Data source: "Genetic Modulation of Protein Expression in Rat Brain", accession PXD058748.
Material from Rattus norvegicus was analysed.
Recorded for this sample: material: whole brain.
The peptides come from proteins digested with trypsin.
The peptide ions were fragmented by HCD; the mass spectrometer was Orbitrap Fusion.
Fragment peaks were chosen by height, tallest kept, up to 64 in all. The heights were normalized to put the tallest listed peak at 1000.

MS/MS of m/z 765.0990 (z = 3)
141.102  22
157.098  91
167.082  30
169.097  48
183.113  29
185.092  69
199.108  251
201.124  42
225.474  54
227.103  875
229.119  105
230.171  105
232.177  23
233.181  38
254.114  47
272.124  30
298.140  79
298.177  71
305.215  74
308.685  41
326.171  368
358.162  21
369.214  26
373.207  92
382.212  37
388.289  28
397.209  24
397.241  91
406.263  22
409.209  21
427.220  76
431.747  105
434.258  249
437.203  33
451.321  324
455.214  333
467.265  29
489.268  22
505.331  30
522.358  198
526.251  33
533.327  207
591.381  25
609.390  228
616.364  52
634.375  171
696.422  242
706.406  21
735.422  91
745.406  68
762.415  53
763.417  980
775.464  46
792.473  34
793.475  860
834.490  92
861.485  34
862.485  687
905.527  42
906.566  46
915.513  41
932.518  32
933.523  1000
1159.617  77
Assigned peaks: {"451.321": "y1 +K[TMTpro]", "522.358": "y2 +A", "609.390": "y3 +S", "696.422": "y4 +S", "793.475": "y5 +P", "397.241": "y5 2+", "906.566": "y6 +I", "434.258": "b1 +[TMTpro]-E", "533.327": "b2 +V", "634.375": "b3 +T", "763.417": "b4 +E", "862.485": "b5 +V", "933.523": "b6 +A", "1159.617": "b8 +PE", "591.381": "y3-H2O", "775.464": "y5-H2O", "616.364": "b3-H2O", "745.406": "b4-H2O", "915.513": "b6-H2O", "406.263": "a1", "505.331": "a2", "735.422": "a4", "834.490": "a5", "905.527": "a6", "141.102": "internal-AP-CO", "157.098": "internal-PS-CO", "167.082": "internal-PS-H2O", "169.097": "internal-AP", "183.113": "internal-VT-H2O", "185.092": "internal-PS", "199.108": "internal-PE-CO", "201.124": "internal-VT", "227.103": "internal-PE", "229.119": "internal-EV", "254.114": "internal-PSS-H2O", "272.124": "internal-PSS", "298.140": "internal-APE", "298.177": "internal-IPS", "326.171": "internal-PEV", "358.162": "internal-EVE", "397.209": "internal-EVAP", "427.220": "internal-EIPS", "455.214": "internal-PEVE", "305.215": "whole tag"}
Best match: [TMTpro]-EVTEVAPEVEIPSSAK[TMTpro]
Est. probability: 0.99
Modifications: a TMTpro tag on the N-terminus and a TMTpro tag on K16 | Elemental formula: C89[13C]14H171N19[15N]4O34 | Share of listed intensity explained: 91% | Bonds covered: 13 of 15 | Observed mass: 2292.275 Da | Residues the ladder does not order: P7-E8, V9-E10